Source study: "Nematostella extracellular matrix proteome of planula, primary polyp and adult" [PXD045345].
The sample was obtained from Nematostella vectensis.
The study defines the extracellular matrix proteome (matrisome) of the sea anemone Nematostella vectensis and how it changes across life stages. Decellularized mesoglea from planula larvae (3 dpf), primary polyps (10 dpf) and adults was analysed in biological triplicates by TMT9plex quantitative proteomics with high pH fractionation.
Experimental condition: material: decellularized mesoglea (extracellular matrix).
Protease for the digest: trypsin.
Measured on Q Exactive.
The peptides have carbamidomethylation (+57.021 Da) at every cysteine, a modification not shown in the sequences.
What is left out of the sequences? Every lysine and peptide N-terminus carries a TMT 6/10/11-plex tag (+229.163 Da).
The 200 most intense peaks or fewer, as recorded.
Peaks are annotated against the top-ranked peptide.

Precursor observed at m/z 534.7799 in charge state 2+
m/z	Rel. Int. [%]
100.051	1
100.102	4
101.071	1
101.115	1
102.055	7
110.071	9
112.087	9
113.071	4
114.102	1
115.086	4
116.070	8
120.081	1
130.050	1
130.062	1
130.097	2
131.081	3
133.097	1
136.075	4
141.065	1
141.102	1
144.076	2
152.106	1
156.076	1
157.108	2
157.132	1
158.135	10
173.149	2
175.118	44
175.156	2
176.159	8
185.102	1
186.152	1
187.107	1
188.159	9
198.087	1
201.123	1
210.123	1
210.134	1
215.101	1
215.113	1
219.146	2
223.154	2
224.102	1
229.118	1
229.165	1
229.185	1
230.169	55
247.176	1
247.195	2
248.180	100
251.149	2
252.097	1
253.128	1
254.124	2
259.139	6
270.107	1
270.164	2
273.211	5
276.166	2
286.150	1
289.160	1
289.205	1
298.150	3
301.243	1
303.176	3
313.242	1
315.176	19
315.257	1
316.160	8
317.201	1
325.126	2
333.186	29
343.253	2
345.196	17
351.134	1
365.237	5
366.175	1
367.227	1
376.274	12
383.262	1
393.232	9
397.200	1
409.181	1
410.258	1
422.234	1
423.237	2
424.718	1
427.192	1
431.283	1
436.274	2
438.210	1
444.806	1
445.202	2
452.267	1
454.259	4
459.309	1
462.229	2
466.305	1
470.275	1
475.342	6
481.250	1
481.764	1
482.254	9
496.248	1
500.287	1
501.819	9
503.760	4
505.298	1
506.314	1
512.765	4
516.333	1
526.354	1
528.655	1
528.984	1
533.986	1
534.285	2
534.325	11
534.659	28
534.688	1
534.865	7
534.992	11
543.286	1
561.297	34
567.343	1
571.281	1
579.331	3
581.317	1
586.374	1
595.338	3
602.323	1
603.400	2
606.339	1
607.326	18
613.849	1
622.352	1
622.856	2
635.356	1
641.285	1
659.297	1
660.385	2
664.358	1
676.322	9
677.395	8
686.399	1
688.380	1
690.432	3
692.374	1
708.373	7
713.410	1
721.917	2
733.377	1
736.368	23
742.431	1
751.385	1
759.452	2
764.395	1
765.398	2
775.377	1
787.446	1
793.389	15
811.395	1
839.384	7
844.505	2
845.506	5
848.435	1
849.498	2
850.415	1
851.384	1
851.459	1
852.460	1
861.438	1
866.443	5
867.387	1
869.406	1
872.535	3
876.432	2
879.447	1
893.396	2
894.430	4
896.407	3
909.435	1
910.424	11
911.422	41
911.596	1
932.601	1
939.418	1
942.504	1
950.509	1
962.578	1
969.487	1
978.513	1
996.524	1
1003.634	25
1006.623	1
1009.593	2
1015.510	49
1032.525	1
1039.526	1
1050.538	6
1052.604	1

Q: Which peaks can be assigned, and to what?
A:
175.118 y1
276.166 y2
333.186 y3
462.229 y4
561.297 y5
676.322 y6
393.232 b1
607.326 b3
736.368 b4
793.389 b5
894.430 b6
157.108 y1-H2O
259.139 y2-NH3
315.176 y3-H2O
316.160 y3-NH3
445.202 y4-NH3
543.286 y5-H2O
659.297 y6-NH3
775.377 b5-H2O
876.432 b6-H2O
365.237 a1
579.331 a3
708.373 a4
765.398 a5
866.443 a6
102.055 imm. E
112.087 imm. R-NH3
136.075 imm. Y
230.169 intact tag

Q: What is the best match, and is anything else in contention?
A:
1. YDVEGTR, 0.99

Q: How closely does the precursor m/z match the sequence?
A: The mass error is +0.2 ppm, as the calculated m/z is 534.7798.

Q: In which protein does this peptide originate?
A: Uncharacterized protein (NEMVEDRAFT_v1g239950, A7RQD5), residues 366 to 372.